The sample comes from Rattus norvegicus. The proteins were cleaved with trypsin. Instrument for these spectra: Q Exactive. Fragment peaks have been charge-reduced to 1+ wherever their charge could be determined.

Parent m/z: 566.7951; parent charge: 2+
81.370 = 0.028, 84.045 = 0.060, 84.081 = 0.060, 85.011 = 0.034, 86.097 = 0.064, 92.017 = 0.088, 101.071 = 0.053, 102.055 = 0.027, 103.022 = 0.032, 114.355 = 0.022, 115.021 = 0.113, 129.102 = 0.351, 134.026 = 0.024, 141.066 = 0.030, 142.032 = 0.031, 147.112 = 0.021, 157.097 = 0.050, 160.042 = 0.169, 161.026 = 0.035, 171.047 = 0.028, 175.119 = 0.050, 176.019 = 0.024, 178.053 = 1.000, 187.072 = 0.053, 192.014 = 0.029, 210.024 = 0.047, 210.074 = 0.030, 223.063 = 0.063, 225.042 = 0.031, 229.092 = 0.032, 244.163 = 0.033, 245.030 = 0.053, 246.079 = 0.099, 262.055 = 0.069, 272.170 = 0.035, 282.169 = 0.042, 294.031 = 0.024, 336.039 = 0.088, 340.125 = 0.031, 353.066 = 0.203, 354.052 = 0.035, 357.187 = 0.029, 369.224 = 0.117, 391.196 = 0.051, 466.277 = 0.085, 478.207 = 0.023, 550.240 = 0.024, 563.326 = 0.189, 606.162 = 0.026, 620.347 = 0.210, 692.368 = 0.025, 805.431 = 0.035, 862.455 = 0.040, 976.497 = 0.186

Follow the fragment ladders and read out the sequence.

Precursor m/z 566.7951 at 2+ works out to 1131.576 Da neutral mass.

The y series goes from the C-terminus, and its starting value is water plus a proton (19.018):
y1 175.119: +156.101 = R
y2 272.170: +97.051 = P
y3 369.224: +97.054 = P
y4 466.277: +97.053 = P
y5 563.326: +97.049 = P
y6 620.347: +57.021 = G
y8 805.431: +185.084 = perhaps A + N, or G + Q (order unknown)
y9 862.455: +57.024 = G
y 976.497: +114.042 = perhaps N, or G + G
Gap between the last y ion and the whole peptide (MH+): 156.09 = perhaps R, or G + V (order unknown)

Partial sequence: <156.09><114.042>G<185.084>GPPPPR.

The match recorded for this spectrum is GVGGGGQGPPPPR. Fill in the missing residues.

156.09 = GV (calculated 156.090)
114.042 = GG (calculated 114.043)
185.084 = GQ (calculated 185.080)
Calculated mass 1131.579 Da; observed 1131.576 Da.

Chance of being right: 99%
Assignments: 84.045 [imm Q-17] | 101.071 [imm Q] | 129.102 [a2] | 157.097 [b2] | 175.119 [y1] | 229.092 [internal-GGGG] | 272.170 [y2] | 369.224 [y3] | 466.277 [y4] | 563.326 [y5] | 620.347 [y6] | 805.431 [y8] | 862.455 [y9] | 976.497 [y11]